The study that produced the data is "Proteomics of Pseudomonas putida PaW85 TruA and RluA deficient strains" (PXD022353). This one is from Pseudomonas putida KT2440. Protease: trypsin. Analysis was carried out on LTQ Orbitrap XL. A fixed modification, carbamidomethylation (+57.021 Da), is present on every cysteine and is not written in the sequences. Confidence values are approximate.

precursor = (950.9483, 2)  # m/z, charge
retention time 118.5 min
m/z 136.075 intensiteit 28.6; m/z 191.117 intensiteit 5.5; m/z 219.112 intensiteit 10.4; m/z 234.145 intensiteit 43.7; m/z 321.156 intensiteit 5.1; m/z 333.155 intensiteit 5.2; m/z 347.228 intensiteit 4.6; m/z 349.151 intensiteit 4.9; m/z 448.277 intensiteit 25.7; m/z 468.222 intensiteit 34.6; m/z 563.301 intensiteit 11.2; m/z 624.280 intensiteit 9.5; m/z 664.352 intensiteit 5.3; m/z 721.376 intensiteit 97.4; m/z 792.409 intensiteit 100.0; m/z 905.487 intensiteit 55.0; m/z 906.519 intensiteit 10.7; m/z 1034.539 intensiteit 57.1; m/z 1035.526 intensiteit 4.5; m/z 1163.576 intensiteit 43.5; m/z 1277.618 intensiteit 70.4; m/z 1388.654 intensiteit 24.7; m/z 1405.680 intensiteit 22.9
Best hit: FAGGYQNEELAGTDTLSK - low / FAGGYQNEEIAGTDTLSK - low
Observed mass: 1899.882 Da
Annotation (top candidate): 136.075: immonium Y | 191.117: a2 | 219.112: b2 | 234.145: y2 | 333.155: b4 | 347.228: y3 | 349.151: int(GYQ) | 448.277: y4 | 563.301: y5 | 624.280: b6 | 664.352: y6 | 721.376: y7 | 792.409: y8 | 905.487: y9 | 1034.539: y10 | 1163.576: y11 | 1277.618: y12 | 1388.654: y13-NH3 | 1405.680: y13